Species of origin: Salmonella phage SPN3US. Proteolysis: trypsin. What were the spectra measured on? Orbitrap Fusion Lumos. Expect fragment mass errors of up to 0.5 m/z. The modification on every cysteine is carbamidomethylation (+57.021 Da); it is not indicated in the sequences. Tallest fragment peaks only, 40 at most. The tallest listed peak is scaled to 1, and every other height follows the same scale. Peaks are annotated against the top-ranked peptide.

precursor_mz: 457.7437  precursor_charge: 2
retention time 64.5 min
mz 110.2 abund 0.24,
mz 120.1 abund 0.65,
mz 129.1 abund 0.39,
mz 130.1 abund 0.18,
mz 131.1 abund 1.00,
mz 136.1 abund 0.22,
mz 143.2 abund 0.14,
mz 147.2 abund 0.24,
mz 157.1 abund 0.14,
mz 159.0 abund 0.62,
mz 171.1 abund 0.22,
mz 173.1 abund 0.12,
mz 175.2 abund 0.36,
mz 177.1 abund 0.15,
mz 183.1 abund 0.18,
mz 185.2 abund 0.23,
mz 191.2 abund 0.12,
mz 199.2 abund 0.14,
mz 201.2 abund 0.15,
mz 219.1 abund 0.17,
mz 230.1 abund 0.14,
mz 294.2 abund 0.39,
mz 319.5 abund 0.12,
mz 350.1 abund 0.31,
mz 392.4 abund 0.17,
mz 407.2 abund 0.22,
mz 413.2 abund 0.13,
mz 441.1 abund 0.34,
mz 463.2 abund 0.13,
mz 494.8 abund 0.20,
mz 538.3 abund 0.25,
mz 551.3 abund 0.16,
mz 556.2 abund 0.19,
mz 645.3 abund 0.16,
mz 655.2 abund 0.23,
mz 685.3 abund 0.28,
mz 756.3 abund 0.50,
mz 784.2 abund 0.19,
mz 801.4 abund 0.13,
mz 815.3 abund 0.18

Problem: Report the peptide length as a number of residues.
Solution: Residue count: 8.

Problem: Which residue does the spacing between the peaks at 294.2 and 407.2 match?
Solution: Spacing 113.0 -> leucine or isoleucine (L/I), residue mass 113.1.

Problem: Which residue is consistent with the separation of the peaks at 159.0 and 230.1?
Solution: Gap of 71.1 observed, consistent with residue mass 71.0 for alanine (A).

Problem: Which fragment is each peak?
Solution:
  147.2 y1 +K
  294.2 y2 +F
  407.2 y3 +L
  538.3 y4 +M
  685.3 y5 +F
  756.3 y6 +A
  159.0 b2 +SA
  230.1 b3 +A
  129.1 y1-H2O
  131.1 a2
  120.1 imm F

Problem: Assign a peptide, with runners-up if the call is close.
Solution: SAAFMLFK 99%

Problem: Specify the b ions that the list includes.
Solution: b2 and b3.

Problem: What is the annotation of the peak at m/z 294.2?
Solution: Ion y2 is the peak at m/z 294.2: the last 2 residues (FK), charge 1+.

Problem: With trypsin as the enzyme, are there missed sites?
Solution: No site was missed.

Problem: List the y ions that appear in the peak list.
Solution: y1, y2, y3, y4, y5 and y6.